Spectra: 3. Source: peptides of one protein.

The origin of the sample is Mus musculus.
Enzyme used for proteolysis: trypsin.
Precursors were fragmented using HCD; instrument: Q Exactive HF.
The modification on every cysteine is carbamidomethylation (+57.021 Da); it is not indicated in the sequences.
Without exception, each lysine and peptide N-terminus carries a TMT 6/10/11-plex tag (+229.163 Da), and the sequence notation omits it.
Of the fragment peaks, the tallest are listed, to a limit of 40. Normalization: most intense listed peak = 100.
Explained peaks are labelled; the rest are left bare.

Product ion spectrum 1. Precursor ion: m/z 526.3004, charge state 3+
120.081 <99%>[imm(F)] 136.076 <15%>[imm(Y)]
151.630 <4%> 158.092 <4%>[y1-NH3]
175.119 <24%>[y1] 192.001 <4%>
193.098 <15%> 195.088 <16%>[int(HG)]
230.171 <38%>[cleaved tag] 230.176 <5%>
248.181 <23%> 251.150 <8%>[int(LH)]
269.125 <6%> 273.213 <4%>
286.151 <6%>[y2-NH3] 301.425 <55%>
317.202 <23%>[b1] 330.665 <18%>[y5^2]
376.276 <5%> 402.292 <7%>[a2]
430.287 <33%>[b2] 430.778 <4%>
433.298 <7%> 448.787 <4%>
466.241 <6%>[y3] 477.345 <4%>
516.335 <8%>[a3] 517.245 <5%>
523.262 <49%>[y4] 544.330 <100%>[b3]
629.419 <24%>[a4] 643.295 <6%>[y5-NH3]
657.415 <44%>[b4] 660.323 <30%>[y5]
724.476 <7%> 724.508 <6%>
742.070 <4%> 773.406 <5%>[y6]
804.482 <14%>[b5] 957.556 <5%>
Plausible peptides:
- SINLFLHGYQR	very high, 99%

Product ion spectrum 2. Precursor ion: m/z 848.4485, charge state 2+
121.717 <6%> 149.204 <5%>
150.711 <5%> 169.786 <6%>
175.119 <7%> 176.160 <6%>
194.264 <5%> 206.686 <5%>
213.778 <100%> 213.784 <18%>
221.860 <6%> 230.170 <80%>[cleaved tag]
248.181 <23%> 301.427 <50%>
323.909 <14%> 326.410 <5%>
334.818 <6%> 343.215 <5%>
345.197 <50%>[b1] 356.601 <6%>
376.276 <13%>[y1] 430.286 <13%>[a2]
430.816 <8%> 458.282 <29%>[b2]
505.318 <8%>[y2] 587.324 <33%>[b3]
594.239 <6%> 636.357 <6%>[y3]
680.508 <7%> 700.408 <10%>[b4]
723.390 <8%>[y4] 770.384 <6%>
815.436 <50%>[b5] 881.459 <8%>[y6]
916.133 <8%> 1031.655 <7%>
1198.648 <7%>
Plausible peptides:
- DLELDASSMEK	very high, 99%

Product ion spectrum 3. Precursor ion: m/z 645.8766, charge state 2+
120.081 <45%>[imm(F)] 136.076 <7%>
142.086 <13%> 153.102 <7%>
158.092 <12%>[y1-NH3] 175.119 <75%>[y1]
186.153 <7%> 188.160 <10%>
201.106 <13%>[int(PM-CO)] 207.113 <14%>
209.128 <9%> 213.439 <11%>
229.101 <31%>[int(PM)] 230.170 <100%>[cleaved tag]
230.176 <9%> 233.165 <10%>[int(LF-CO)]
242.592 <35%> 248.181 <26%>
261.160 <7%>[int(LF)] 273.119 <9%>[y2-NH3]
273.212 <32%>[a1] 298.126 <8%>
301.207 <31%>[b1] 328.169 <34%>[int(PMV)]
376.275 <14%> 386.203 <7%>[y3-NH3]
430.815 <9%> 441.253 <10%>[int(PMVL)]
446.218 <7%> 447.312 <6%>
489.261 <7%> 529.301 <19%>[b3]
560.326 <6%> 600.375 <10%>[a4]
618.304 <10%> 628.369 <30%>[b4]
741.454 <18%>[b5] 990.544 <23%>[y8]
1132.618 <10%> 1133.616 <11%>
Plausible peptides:
- APMVLFLDR	very high, 99%

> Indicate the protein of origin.
Ryanodine receptor 3 (Ryr3, A2AGL3).